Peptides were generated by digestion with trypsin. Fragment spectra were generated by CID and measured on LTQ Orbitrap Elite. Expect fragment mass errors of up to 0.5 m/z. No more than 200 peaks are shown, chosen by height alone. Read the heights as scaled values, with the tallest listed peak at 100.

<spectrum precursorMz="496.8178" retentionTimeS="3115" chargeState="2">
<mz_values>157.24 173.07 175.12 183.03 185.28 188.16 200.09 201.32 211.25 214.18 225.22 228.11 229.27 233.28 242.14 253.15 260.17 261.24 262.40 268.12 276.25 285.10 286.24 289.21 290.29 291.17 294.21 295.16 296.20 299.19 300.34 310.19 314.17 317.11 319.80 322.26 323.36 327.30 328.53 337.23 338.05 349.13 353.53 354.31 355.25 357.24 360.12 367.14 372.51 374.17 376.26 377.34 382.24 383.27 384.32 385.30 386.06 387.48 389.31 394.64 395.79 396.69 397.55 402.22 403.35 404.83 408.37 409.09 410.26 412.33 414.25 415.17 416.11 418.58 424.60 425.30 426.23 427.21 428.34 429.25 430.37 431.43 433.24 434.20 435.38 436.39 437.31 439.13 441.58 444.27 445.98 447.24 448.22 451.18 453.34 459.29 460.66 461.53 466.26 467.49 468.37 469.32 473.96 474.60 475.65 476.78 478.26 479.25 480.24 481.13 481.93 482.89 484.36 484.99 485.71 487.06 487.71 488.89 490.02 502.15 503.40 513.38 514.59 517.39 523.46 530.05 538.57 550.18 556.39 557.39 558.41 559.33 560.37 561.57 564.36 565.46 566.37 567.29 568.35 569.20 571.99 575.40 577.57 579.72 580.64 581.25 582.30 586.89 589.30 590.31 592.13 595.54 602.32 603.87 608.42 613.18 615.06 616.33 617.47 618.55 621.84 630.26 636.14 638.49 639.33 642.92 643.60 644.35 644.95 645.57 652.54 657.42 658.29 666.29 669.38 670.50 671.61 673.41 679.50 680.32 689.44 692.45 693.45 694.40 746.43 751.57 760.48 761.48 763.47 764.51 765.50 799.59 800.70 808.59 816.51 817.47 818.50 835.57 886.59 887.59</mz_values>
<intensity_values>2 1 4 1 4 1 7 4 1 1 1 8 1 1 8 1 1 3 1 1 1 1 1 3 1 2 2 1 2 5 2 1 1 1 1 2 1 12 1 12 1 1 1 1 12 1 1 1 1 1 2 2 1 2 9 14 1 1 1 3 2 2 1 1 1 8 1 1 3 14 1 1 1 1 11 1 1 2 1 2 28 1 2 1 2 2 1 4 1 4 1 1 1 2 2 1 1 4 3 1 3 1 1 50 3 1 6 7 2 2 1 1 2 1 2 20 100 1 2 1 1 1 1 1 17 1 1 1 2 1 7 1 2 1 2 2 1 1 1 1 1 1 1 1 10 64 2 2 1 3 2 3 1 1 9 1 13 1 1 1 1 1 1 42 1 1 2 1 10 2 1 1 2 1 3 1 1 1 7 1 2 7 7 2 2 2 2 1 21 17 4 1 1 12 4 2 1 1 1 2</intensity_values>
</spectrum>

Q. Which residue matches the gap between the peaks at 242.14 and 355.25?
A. Between the peaks lies a gap of 113.11, matching leucine or isoleucine (L/I), for which the residue mass is 113.08.

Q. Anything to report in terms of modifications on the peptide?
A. Modifications to report: none.

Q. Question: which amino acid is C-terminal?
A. Arginine, written R.

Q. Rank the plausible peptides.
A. ALGLGPVPLR 99%

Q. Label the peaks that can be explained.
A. 175.12: y_1 | 185.28: b_2 | 242.14: b_3 | 327.30: a_4 | 337.23: b_4-H2O | 355.25: b_4 | 384.32: a_5 | 385.30: y_3 | 404.83: y_8++ | 412.33: b_5 | 484.36: y_4 | 487.71: prec-H2O++ | 564.36: y_5-NH3 | 581.25: y_5 | 582.30: y_5 isotope | 590.31: b_7-H2O | 608.42: b_7 | 638.49: y_6 | 639.33: y_6 isotope | 808.59: y_8

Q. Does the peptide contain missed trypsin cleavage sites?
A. No.